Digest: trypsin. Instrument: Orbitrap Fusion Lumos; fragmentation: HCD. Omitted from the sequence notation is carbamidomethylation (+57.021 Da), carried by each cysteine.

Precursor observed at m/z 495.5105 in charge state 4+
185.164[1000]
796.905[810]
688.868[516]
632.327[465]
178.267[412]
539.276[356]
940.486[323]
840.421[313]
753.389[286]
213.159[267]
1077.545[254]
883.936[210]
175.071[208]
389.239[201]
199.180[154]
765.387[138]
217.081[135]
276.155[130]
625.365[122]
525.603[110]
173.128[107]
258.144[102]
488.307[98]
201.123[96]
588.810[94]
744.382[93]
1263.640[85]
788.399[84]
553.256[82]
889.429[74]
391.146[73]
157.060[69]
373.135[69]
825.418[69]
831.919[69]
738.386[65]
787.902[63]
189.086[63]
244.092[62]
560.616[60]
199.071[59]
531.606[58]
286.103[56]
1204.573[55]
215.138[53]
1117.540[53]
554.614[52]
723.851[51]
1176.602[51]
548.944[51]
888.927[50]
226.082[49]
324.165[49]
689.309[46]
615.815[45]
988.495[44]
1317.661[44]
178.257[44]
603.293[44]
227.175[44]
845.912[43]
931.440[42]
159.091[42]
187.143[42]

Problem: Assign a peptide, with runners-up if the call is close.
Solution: VLSSSEISVHWEHVLEK, 0.99

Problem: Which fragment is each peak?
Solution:
157.060 int(SS-H2O)
159.091 W immonium
173.128 int(LS-CO)
175.071 int(SS)
185.164 a2
189.086 int(SE-CO)
199.071 int(SE-H2O)
201.123 int(LS)
213.159 b2
217.081 int(SE)
258.144 y2-H2O
276.155 y2
324.165 int(SVH)
389.239 y3
391.146 int(SSSE)
488.307 y4
531.606 y13+++
539.276 y8++
560.616 y14+++
588.810 y9++
603.293 b6
625.365 y5
632.327 y10++
688.868 y11++
744.382 y12-H2O++
753.389 y12++
787.902 y13-H2O++
788.399 y13-NH3++
796.905 y13++
840.421 y14++
883.936 y15++
940.486 y7
1077.545 y8
1263.640 y10

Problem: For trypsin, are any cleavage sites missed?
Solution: Missed sites: 0.

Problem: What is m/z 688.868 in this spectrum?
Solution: At m/z 688.868 the ion is y11++, which denotes the last 11 residues (ISVHWEHVLEK), charge 2+.